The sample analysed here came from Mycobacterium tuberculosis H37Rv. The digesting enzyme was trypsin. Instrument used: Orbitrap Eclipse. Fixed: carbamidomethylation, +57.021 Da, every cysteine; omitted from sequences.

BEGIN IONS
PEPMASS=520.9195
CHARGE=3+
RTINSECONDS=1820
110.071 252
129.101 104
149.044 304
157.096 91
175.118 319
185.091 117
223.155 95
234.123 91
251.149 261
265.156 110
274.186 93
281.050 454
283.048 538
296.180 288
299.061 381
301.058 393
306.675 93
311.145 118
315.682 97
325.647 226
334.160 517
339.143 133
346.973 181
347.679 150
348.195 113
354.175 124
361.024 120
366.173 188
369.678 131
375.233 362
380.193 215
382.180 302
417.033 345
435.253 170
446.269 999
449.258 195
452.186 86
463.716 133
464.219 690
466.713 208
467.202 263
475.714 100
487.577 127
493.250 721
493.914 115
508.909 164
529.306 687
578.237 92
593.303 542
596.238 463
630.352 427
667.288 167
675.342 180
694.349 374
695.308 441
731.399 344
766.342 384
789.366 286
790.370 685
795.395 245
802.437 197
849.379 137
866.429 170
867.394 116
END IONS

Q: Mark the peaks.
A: 110.071 immonium H | 175.118 y1+ | 274.186 y2+ | 311.145 a4+ | 315.682 y6-CH4SO++ | 339.143 b4+ | 347.679 y6++ | 375.233 y3+ | 446.269 y4+ | 452.186 int(GHQE) | 467.202 b5+ | 475.714 b10-H2O++ | 529.306 y5-CH4SO+ | 593.303 y5+ | 596.238 b6+ | 630.352 y6-CH4SO+ | 694.349 y6+ | 695.308 b7+ | 731.399 y7-CH4SO+ | 766.342 b8+ | 795.395 y7+ | 802.437 y8-CH4SO+ | 849.379 b9-H2O+ | 866.429 y8+ | 867.394 b9+

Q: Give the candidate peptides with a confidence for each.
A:
1. GSGHQEVATTM(+15.99)ATVR (confidence 99%)

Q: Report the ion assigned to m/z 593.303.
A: At m/z 593.303: y5+, corresponding to the last 5 residues (MATVR), charge 1+.

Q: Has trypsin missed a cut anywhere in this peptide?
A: Zero.